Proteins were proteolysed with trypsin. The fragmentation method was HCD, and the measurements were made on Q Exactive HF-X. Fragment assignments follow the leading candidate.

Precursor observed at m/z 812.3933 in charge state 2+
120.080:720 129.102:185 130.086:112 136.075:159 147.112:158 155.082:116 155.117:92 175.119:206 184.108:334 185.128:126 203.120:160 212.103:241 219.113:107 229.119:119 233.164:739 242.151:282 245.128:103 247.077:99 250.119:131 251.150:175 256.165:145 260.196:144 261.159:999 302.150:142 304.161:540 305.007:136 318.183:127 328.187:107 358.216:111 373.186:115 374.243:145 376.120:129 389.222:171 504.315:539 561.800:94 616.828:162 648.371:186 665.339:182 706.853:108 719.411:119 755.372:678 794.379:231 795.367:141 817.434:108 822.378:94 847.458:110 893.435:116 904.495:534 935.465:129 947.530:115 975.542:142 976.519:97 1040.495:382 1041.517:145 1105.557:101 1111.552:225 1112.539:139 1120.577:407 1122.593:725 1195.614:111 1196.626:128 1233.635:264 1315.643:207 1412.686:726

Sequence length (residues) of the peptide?
Length: 14 residues.

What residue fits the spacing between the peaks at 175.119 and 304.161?
Measured gap 129.042 versus residue mass 129.043: a match to glutamate (E).

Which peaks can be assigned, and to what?
175.119,y1+ +R
304.161,y2+ +E
794.379,y6+
893.435,y7+ +V
1040.495,y8+ +F
1111.552,y9+ +A
1315.643,y11+ +GF
1412.686,y12+ +P
706.853,y12++
755.372,y13++ +P
212.103,b2+ +NP
184.108,a2+
302.150,int PGF
318.183,int AFV
373.186,int PGFA
120.080,imm(F)

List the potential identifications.
NPPGFAFVEFVDER
Confidence in the match: high

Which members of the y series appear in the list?
y1, y2, y6, y7, y8, y9, y11, y12 and y13.

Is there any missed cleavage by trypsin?
There are none.

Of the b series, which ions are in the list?
b2.

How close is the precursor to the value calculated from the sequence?
A theoretical m/z of 812.3937 puts the error at -0.5 ppm.